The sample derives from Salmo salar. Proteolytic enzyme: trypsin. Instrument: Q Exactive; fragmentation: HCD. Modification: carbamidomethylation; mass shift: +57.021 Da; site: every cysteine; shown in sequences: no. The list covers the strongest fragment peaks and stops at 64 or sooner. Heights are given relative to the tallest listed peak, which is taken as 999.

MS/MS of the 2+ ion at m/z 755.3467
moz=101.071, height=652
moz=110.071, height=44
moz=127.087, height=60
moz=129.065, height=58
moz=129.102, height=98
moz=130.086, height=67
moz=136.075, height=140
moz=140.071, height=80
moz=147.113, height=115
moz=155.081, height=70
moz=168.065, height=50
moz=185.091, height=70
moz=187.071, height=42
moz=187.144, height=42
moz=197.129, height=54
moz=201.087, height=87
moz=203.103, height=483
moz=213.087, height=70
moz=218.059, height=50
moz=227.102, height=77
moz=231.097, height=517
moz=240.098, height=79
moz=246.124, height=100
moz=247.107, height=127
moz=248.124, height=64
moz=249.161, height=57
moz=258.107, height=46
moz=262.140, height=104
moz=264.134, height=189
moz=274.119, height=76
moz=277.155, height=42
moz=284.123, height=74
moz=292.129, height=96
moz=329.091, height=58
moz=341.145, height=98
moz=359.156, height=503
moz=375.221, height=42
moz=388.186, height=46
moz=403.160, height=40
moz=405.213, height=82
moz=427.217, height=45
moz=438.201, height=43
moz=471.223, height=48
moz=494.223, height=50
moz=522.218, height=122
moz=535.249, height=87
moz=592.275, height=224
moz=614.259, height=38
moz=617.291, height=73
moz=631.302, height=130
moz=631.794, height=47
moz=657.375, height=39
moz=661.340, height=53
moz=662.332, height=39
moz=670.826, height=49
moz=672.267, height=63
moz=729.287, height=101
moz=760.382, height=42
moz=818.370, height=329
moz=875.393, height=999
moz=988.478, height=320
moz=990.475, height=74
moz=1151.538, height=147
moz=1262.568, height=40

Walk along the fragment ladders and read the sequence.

For the precursor at m/z 755.3467 in charge state 2+, the neutral mass is 1508.679 Da.

The y-ion series, read from the C-terminus, with a start of 19.018 (water plus a proton):
y1 147.113: +128.095 = K
y2 262.140: +115.027 = D
y3 375.221: +113.081 = L/I
y4 535.249: +160.028 = C(+57.02)
y5 592.275: +57.026 = G
y7 818.370: +226.095 = perhaps E + P (order unknown)
y8 875.393: +57.023 = G
y9 988.478: +113.085 = L/I
y10 1151.538: +163.060 = Y
Taking the last y ion from MH+ leaves 358.15 = a gap, left open

b ions: N-terminus first, starting mass one proton (1.007):
b2 231.097: +230.090 = perhaps E + T, or M + V (order unknown)
b3 359.156: +128.059 = Q
b4 522.218: +163.062 = Y

Partial sequence: [gap 230.090]QYLG[gap 226.095]GCLDK. Each L may be isoleucine.

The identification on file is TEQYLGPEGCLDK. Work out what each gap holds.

- TE: calculated 230.090, observed 230.090
- PE: calculated 226.095, observed 226.095
Total: 1508.682 Da calculated, 1508.679 Da from the precursor.

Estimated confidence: 99%
Assigned peaks: y1 147.113 | y2 262.140 | y3 375.221 | y4 535.249 | y5 592.275 | y7 818.370 | y8 875.393 | y8²⁺ 438.201 | y9 988.478 | y10 1151.538 | b2 231.097 | b3 359.156 | b4 522.218 | y1-H2O 129.102 | y1-NH3 130.086 | y11-NH3 1262.568 | y11-H2O²⁺ 631.302 | y11-NH3²⁺ 631.794 | b2-H2O 213.087 | b3-H2O 341.145 | b5-H2O 617.291 | a2 203.103 | a4 494.223 | internal-GP-CO 127.087 | internal-GP 155.081 | internal-EG 187.071 | internal-GC 218.059 | internal-PE 227.102 | internal-EQ-H2O 240.098 | internal-YL-CO 249.161 | internal-EQ 258.107 | internal-QY-CO 264.134 | internal-YL 277.155 | internal-GPE 284.123 | internal-QY 292.129 | internal-QYL 405.213 | internal-PEGCLD 672.267 | imm. Q 101.071 | imm. Y 136.075